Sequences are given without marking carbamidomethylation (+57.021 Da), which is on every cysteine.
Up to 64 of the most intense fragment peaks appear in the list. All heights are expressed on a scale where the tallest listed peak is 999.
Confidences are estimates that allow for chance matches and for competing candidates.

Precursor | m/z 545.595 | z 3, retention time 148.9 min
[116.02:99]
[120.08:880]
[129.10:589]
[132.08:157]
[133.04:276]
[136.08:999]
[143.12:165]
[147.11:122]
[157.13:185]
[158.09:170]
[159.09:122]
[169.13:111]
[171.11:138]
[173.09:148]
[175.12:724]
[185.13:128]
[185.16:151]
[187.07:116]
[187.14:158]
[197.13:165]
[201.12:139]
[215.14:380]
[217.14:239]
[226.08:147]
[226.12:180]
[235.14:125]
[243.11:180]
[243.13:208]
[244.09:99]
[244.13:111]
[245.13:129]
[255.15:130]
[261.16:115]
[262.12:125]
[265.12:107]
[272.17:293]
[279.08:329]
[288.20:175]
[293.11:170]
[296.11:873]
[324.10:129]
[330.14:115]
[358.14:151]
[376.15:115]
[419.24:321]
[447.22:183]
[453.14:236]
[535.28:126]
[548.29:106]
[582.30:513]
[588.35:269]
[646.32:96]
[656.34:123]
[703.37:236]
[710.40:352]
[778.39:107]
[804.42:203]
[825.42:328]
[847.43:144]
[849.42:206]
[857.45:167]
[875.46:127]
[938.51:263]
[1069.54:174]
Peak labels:
175.12,y1+
272.17,y2+
419.24,y3+
582.30,y4+
710.40,y5+
825.42,y6+
938.51,y7+
1069.54,y8+
535.28,y8++
656.34,y10++
324.10,b2+
453.14,b3+
158.09,y1-NH3+
255.15,y2-NH3+
133.04,a1+
296.11,a2+
215.14,int(EI-CO)
217.14,int(IM-CO)
243.13,int(EI)
244.13,int(DK)
245.13,int(IM)
265.12,int(YE-CO)
293.11,int(YE)
120.08,immonium F
136.08,immonium Y
Potential peptides:
1. CYEIMLDKYFPR, near certain, 99%
Molecular formula: C75H111N17O20S2 | Theoretical neutral mass: 1633.7633 Da | Cleavages seen: 10 of 11 | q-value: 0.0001 | Neutral mass: 1633.763 Da | Order taken from the database: C1-Y2

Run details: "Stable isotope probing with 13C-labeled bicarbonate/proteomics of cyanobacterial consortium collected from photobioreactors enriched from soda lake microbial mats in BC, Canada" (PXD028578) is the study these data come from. The sample: organism: cyanobacterial consortium (Candidatus Phormidium alkaliphilum with heterotrophic bacteria); material: cell pellet; treatment: 13C-bicarbonate (2% 13C); setting: stirred photobioreactor, 16:8 h light:dark. Proteins were subjected to digestion with trypsin. The instrument in this experiment was Q Exactive; ions were fragmented by HCD.